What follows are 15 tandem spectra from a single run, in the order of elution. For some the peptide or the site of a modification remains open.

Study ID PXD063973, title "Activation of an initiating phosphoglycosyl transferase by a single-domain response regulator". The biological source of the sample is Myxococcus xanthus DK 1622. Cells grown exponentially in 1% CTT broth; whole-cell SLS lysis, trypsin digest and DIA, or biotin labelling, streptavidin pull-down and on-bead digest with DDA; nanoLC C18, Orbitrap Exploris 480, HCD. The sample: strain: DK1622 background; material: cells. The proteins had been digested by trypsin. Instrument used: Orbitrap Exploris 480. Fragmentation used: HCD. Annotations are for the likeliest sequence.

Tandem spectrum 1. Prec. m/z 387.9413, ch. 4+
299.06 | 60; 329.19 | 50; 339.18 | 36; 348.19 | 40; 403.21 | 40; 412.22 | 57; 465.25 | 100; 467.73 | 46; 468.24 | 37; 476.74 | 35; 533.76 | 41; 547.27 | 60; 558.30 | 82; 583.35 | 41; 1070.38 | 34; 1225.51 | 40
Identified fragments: 329.19 = y3, 339.18 = y7-H2O 2+, 348.19 = y7 2+, 403.21 = y9-H2O 2+, 412.22 = y9 2+, 465.25 = b4, 467.73 = y10-H2O 2+, 476.74 = y10 2+, 558.30 = y6
Suggested sequence: HVVEMEGAHTGAPGR isolated at M+1
Conf.: very likely, 90%
Also possible: n/a
Intensity explained: 61% | Cleavages seen: 6 of 14 | Species: Myxococcus xanthus

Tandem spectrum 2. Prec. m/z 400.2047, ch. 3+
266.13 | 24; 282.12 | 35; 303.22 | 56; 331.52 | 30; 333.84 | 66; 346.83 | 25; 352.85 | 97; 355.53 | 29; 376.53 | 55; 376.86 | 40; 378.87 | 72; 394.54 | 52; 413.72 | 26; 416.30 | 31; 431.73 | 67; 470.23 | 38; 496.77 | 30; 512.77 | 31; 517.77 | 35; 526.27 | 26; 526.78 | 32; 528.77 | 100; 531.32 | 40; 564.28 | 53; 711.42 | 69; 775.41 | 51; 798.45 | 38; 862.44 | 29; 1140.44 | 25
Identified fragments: 266.13 = int. AGH, 282.12 = int. GHS, 303.22 = y2, 333.84 = y8 3+, 352.85 = y9 3+, 376.53 = y10 3+, 378.87 = precursor-CH4SO 3+, 394.54 = precursor-NH3 3+, 416.30 = y3, 431.73 = y7 2+, 496.77 = y9-CH4SO 2+, 528.77 = y9 2+, 531.32 = y4, 564.28 = y10 2+, 775.41 = y6, 798.45 = y7-CH4SO, 862.44 = y7
Suggested sequence: AAGHSPM[Oxidation]DLKR
Conf.: very likely, 95%
Also possible: n/a
Intensity explained: 69% | Cleavages seen: 8 of 10 | Species: Myxococcus xanthus | Cleavage: one end was not made by the enzyme

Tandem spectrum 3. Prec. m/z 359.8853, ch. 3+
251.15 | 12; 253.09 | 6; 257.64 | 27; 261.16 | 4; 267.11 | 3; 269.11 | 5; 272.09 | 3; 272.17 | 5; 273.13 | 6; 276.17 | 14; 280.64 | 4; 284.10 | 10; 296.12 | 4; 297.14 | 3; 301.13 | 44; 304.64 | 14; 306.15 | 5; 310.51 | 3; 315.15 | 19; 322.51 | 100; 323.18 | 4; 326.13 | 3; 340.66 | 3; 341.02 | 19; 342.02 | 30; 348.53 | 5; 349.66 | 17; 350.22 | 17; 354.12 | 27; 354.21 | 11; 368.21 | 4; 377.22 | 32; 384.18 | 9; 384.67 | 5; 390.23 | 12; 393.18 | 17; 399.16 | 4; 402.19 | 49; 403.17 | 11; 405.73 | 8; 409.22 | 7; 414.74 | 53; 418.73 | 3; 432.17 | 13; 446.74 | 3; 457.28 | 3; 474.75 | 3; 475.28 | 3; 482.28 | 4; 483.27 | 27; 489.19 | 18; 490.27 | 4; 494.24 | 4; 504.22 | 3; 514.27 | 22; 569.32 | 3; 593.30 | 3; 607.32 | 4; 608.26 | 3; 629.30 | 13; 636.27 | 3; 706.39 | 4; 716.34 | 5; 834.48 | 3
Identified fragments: 261.16 = b5 2+, 354.21 = precursor-NH3 3+, 368.21 = b7 2+, 418.73 = y8 2+, 475.28 = y9 2+, 834.48 = b8
Suggested sequence: KLAAHVDVKP
Conf.: toss-up, 55%
Also possible: none of these (toss-up, 45%)

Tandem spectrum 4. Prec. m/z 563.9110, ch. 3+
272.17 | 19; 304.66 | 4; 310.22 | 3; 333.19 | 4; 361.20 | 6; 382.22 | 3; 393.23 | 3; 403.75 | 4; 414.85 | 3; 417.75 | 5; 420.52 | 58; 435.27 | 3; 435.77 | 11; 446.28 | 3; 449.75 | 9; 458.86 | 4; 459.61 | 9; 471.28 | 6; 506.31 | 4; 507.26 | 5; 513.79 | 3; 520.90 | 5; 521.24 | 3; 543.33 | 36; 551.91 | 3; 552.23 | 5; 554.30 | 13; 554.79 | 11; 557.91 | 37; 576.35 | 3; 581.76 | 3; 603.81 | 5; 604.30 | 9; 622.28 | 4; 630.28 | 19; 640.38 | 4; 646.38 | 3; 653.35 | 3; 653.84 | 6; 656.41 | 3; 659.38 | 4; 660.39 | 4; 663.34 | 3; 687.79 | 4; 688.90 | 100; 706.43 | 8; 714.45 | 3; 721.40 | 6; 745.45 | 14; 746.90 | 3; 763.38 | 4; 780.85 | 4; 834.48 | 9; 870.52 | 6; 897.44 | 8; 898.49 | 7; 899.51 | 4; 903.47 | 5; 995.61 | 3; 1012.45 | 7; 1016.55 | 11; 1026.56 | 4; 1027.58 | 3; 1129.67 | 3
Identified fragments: 458.86 = y12 3+, 507.26 = y4, 520.90 = y14 3+, 557.91 = precursor-H2O 3+, 581.76 = y10 2+, 630.28 = y11 2+, 687.79 = y12 2+, 780.85 = y14 2+
Suggested sequence: ESVDPAVGFQDFQGR, carrying a calcium ion in place of two protons (+37.947 Da) at an undetermined site
Conf.: long shot, 30%
Also possible: none of these (likely, 70%)

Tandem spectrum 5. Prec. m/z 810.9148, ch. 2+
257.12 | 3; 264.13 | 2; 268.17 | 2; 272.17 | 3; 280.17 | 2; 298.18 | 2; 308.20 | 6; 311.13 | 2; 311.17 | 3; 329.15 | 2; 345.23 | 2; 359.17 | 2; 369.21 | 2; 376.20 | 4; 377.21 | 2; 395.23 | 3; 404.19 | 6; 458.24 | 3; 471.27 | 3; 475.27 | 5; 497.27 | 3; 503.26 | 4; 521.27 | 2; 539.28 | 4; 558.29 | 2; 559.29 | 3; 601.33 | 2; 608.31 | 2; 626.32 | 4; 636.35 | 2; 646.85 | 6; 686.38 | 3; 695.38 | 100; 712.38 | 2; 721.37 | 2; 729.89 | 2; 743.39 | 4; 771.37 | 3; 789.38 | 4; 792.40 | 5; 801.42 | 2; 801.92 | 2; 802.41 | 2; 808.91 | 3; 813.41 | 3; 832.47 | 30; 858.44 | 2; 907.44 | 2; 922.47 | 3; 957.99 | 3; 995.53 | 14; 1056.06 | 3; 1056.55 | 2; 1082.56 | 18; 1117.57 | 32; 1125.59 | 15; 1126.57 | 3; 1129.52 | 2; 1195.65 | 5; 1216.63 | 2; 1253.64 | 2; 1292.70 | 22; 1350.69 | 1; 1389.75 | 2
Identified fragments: 280.17 = int. PLS-H2O, 298.18 = int. PLS, 308.20 = int. PPL, 311.13 = b4-H2O, 329.15 = b4, 345.23 = y3, 395.23 = int. SPPL, 521.27 = b6-H2O, 539.28 = b6, 558.29 = int. PPLSY, 608.31 = b7-H2O, 626.32 = b7, 636.35 = y5, 646.85 = y11 2+, 686.38 = y12-H2O 2+, 695.38 = y12 2+, 729.89 = y13-H2O 2+, 771.37 = b8-H2O, 789.38 = b8, 801.92 = precursor-H2O 2+, 802.41 = precursor-NH3 2+, 832.47 = y7, 995.53 = y8, 1082.56 = y9, 1195.65 = y10, 1292.70 = y11, 1389.75 = y12
Suggested sequence: SGSPPLSYPVYQGIR
Conf.: very likely, 90%
Also possible: n/a
Intensity explained: 63% | Cleavages seen: 8 of 14

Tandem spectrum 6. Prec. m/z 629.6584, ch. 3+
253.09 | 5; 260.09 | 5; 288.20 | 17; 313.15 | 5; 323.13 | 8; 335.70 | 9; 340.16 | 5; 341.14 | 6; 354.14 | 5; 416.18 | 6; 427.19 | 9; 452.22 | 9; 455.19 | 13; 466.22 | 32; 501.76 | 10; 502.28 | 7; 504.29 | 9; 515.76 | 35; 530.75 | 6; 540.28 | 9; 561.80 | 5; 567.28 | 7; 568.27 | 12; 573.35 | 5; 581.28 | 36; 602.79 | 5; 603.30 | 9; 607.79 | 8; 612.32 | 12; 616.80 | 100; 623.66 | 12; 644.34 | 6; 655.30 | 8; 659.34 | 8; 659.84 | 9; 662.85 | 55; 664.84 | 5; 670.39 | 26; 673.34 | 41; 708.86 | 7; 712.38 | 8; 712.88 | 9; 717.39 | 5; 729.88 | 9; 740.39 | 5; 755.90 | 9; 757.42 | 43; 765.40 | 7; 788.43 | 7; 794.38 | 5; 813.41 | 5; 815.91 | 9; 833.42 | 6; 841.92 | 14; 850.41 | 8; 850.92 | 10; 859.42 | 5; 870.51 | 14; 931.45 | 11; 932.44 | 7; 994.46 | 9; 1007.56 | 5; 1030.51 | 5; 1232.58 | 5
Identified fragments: 288.20 = y2, 340.16 = b3-H2O, 341.14 = b3-NH3, 623.66 = precursor-H2O 3+, 644.34 = y11 2+, 708.86 = y12 2+, 717.39 = y6, 765.40 = y13 2+, 788.43 = y7
Suggested sequence: QTQLEEWALADKADLR
Conf.: very likely, 90%
Also possible: n/a
Intensity explained: 9% | Cleavages seen: 6 of 15 | Species: Myxococcus xanthus | Cleavage: one end was not made by the enzyme

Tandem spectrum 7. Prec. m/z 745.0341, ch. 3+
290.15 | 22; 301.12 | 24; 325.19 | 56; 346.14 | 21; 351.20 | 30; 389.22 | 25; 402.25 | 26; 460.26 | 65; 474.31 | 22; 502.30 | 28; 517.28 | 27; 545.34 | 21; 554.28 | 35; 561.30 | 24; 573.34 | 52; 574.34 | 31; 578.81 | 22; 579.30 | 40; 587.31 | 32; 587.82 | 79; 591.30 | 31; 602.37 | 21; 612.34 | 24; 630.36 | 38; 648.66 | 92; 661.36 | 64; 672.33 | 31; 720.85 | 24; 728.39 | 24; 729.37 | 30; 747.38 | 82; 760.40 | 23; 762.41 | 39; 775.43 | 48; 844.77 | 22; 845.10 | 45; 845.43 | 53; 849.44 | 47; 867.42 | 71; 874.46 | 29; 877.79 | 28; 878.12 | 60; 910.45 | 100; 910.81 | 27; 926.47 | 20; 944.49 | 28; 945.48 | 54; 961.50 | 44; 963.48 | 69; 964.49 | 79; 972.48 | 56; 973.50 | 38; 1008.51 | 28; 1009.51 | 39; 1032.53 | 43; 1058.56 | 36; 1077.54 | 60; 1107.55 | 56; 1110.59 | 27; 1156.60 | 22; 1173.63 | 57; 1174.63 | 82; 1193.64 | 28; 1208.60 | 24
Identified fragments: 290.15 = b3, 351.20 = y3, 648.66 = y17 3+, 661.36 = y6-NH3, 672.33 = y18 3+, 720.85 = y13-NH3 2+, 729.37 = y13 2+, 775.43 = y7, 867.42 = y15 2+, 963.48 = y17-H2O 2+, 972.48 = y17 2+, 1008.51 = y9-H2O, 1009.51 = y9-NH3
Suggested sequence: AFAPIFEQTSN[Deamidated]NHPDIVFGK
Conf.: toss-up, 40%
Also possible: AFAPIFEQTSNN[Deamidated]HPDIVFGK (long shot, 20%); AFAPIFEQ[Deamidated]TSNNHPDIVFGK (long shot, 5%); none of these (long shot, 35%)
The doubt is over which residue is modified.

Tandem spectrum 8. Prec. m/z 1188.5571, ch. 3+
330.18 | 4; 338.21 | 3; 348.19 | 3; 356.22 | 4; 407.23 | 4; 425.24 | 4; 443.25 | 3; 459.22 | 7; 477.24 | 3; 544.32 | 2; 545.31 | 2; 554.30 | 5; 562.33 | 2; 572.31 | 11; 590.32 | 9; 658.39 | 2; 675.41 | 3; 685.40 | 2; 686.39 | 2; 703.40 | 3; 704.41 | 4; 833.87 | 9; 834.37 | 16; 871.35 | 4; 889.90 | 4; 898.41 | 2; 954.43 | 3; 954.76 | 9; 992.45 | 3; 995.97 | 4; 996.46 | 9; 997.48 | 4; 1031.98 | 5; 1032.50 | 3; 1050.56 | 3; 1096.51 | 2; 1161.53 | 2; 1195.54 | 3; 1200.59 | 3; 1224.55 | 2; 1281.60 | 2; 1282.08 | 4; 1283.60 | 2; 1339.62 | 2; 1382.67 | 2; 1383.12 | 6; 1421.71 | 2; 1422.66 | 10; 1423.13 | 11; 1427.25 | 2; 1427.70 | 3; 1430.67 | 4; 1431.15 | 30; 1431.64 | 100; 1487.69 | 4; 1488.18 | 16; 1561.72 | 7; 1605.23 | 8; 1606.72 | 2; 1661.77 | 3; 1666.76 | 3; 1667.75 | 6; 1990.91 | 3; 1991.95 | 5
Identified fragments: none made
Suggested sequence: unassigned

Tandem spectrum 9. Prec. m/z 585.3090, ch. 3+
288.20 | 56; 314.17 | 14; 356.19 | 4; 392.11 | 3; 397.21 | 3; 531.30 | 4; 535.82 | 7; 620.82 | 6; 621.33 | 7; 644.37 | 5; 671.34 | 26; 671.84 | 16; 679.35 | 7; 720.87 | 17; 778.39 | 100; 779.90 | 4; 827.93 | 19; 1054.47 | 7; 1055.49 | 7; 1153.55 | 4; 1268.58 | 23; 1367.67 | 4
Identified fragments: none made
Suggested sequence: no reliable match

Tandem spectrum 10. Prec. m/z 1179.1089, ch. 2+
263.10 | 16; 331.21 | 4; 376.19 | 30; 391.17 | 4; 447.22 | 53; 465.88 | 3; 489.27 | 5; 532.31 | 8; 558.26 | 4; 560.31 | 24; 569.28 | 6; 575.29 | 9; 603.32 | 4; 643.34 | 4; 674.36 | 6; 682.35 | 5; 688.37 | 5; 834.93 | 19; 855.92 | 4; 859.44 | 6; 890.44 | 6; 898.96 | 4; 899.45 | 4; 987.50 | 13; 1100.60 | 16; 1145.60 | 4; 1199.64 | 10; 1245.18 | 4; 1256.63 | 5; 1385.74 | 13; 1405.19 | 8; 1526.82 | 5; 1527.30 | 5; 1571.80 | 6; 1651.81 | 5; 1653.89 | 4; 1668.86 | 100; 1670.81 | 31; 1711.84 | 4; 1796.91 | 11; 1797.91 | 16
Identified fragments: 263.10 = b2, 331.21 = y3, 376.19 = b3, 447.22 = b4, 489.27 = y5, 532.31 = a5, 560.31 = b5, 569.28 = int. PGEWV, 603.32 = y6, 674.36 = y7, 682.35 = int. PGEWVI, 688.37 = b6, 834.93 = y16 2+, 859.44 = y9, 890.44 = y17-NH3 2+, 898.96 = y17 2+, 987.50 = y10, 1100.60 = y11, 1199.64 = y12, 1256.63 = b11, 1385.74 = y13, 1571.80 = y15, 1651.81 = y16-NH3, 1668.86 = y16, 1796.91 = y17, 1797.91 = y17 iso1
Suggested sequence: DFIALQPGEWVIQNAANSAVGR isolated at M+1
Conf.: near certain, 99%
Also possible: n/a
Intensity explained: 80% | Cleavages seen: 15 of 21 | Species: Myxococcus xanthus

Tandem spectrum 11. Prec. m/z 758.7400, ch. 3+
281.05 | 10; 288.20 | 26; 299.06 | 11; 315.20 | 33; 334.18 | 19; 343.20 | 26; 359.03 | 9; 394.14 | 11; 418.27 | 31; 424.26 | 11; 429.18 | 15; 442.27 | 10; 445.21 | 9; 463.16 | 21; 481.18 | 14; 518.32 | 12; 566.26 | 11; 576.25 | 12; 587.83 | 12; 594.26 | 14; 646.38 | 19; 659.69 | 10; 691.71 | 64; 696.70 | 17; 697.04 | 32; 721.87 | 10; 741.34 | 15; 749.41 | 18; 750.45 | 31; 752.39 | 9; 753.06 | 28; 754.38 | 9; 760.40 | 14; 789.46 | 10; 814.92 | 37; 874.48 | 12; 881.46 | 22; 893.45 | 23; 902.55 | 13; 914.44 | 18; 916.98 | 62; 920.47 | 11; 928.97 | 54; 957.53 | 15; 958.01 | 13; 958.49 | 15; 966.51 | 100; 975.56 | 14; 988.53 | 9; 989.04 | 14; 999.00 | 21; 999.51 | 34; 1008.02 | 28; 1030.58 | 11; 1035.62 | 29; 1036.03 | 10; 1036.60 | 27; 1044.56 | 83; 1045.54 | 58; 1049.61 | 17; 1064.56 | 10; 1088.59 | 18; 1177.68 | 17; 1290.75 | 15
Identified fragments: none made
Suggested sequence: none found

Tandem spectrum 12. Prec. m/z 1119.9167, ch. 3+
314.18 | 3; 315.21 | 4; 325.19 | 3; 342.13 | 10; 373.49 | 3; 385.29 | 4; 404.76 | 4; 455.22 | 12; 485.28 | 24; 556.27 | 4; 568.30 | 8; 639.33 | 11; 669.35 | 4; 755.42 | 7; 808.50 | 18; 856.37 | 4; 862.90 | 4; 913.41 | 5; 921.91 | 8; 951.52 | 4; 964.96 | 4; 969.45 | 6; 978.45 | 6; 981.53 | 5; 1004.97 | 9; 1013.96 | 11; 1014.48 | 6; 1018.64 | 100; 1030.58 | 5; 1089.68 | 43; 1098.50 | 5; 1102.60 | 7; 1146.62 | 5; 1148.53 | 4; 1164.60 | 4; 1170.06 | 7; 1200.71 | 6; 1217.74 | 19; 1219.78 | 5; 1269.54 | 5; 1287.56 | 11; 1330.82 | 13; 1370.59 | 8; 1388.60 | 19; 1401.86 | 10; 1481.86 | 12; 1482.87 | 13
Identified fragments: 314.18 = y3-NH3, 325.19 = int. LPGG, 342.13 = int. PDE, 404.76 = y8 2+, 455.22 = int. PDEL, 485.28 = y5, 639.33 = int. PDELLA, 808.50 = y8, 921.91 = b16 2+, 969.45 = b17-H2O 2+, 978.45 = b17 2+, 1004.97 = b18-H2O 2+, 1013.96 = b18 2+, 1018.64 = y10, 1089.68 = y11, 1170.06 = b21 2+, 1200.71 = y12-NH3, 1217.74 = y12, 1269.54 = b11-H2O, 1287.56 = b11, 1330.82 = y13, 1370.59 = b12-H2O, 1388.60 = b12, 1401.86 = y14
Suggested sequence: VC[Carbamidomethyl]SHC[Carbamidomethyl]AQETTLTPDELLALQAPLPLLPGGVR isolated at M+1
Conf.: very likely, 90%
Also possible: n/a
Intensity explained: 75% | Cleavages seen: 10 of 30 | Species: Myxococcus xanthus

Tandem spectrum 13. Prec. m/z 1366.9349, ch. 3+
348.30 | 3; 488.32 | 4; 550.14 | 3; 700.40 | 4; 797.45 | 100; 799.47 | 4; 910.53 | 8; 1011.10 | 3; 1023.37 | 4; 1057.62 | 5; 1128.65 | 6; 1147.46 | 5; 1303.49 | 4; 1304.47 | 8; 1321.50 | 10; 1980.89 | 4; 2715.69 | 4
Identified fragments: 488.32 = y4, 700.40 = y6, 797.45 = y7, 910.53 = y8, 1057.62 = y9, 1128.65 = y10, 1303.49 = b13-H2O, 1304.47 = b13-NH3, 1321.50 = b13
Suggested sequence: DSTASNDNC[Carbamidomethyl]EGGLPMIEYSPSN[Deamidated]GEEEWAFIPPDLLSR
Conf.: toss-up, 50%
Also possible: DSTASNDNC[Carbamidomethyl]EGGLPMIEYSPSNGEEEWAFIPPDLLSR isolated at M+1 (long shot, 5%); none of these (toss-up, 45%)
A deamidated peptide is hard to tell from a heavier isotope of the unmodified one.

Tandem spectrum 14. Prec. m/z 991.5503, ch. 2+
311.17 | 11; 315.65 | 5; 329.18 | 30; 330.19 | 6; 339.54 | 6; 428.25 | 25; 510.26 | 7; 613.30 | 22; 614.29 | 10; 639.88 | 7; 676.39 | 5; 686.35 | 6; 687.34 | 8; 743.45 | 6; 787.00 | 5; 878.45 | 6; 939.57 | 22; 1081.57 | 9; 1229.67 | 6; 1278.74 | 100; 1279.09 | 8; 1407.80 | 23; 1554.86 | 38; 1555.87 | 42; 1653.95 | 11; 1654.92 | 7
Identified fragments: 311.17 = b3-H2O, 329.18 = b3, 428.25 = b4, 639.88 = y11 2+, 686.35 = b6-H2O, 687.34 = b6-NH3, 743.45 = y6, 939.57 = y8, 1278.74 = y11, 1407.80 = y12, 1554.86 = y13, 1555.87 = y13 iso1, 1653.95 = y14
Suggested sequence: NTLVFEPELPVVENILR
Conf.: very likely, 90%
Also possible: n/a
Intensity explained: 76% | Cleavages seen: 6 of 16 | Species: Myxococcus xanthus | Cleavage: one end was not made by the enzyme

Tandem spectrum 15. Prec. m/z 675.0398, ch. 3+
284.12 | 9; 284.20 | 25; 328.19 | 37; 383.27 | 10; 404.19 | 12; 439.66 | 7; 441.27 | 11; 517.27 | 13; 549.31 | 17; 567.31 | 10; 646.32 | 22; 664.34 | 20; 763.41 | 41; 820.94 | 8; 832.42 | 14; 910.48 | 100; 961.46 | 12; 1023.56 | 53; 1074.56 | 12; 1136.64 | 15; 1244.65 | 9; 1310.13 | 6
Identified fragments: 284.12 = int. PDA, 284.20 = b3, 383.27 = b4, 404.19 = y4, 517.27 = y5, 567.31 = int. PDALGI, 646.32 = y6, 820.94 = y16 2+, 832.42 = y8, 961.46 = y9, 1244.65 = y12
Suggested sequence: AVLVPDALGILESVEIGRGD
Conf.: very likely, 90%
Also possible: n/a
Intensity explained: 31% | Cleavages seen: 8 of 19 | Species: Myxococcus xanthus | Cleavage: one end was not made by the enzyme